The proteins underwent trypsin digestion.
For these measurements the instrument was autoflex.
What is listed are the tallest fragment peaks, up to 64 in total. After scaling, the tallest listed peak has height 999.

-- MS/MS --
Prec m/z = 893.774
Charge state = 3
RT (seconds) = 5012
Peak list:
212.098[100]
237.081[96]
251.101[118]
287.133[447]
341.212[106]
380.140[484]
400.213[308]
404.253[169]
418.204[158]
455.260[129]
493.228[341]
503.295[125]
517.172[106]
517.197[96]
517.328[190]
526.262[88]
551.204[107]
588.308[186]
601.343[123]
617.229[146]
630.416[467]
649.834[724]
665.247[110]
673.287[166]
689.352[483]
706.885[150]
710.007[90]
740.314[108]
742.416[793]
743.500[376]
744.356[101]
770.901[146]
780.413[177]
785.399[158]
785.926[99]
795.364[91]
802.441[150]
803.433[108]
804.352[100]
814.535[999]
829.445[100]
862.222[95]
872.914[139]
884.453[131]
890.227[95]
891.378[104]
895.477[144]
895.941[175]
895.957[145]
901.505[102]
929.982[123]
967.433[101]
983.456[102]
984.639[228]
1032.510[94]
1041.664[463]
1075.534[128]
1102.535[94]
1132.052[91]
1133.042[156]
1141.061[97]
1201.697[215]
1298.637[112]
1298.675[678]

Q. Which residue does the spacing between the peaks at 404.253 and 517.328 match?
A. The match is leucine or isoleucine (L/I): gap 113.075, residue mass 113.084.

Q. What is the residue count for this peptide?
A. Its length is 27 residues.

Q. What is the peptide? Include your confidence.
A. GTQLMN[Deamidated]GTSMSSPNAC[Carbamidomethyl]GGIALILSGLK
How sure: 95%
Other possibilities: none

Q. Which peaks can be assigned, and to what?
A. [(287.133, "b3"), (400.213, "b4"), (404.253, "y4"), (517.328, "y5"), (601.343, "y12 2+"), (630.416, "y6"), (742.416, "y15 2+"), (743.500, "y7"), (785.926, "y16 2+"), (804.352, "b8"), (814.535, "y8"), (829.445, "y17 2+"), (891.378, "b9"), (929.982, "y19-NH3 2+"), (984.639, "y10"), (1041.664, "y11"), (1132.052, "y23-NH3 2+"), (1201.697, "y12")]

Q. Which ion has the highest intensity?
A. That peak, m/z 814.535, is y8: the last 8 residues (ALILSGLK), charge 1+.

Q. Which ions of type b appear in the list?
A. b3, b4, b8 and b9.

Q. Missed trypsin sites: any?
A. No missed sites.

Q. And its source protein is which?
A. Tripeptidyl-peptidase 2 (TPP2, P29144), residues 441 to 467.